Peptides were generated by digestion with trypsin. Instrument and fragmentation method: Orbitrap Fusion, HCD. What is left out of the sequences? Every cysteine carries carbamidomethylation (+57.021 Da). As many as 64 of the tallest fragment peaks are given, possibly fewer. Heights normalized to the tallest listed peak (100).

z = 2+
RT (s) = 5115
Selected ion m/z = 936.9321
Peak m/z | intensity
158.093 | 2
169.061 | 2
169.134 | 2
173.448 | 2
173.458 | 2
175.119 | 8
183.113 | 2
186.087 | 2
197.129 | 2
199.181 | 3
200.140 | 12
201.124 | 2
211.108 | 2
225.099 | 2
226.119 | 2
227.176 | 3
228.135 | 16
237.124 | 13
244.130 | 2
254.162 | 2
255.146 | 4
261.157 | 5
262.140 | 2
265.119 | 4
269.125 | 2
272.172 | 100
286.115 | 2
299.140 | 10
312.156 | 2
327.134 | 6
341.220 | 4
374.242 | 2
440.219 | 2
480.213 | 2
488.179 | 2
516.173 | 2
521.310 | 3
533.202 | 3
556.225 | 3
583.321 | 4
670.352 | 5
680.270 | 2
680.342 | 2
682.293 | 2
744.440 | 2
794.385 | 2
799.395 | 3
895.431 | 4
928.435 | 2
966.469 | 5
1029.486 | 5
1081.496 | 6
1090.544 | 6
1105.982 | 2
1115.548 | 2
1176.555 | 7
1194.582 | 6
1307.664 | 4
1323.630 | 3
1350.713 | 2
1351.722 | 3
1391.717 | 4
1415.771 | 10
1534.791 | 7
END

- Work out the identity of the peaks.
  175.119 (y(1)), 272.172 (y(2)), 583.321 (y(5)), 670.352 (y(6)), 799.395 (y(7)), 928.435 (y(8)), 1029.486 (y(9)), 1176.555 (y(10)), 1323.630 (y(11)), 265.119 (b(2)), 158.093 (y(1)-NH3), 254.162 (y(2)-H2O), 255.146 (y(2)-NH3), 533.202 (b(5)-NH3), 680.270 (b(6)-NH3), 237.124 (a(2)), 169.134 (internal PV-CO), 197.129 (internal PV), 286.115 (internal GNN), 312.156 (internal PVD)

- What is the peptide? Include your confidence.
  TYGNNFFTEESPVDPR (90%)

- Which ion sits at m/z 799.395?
  At m/z 799.395: y(7), corresponding to the last 7 residues (ESPVDPR), charge 1+.

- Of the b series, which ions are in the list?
  b2.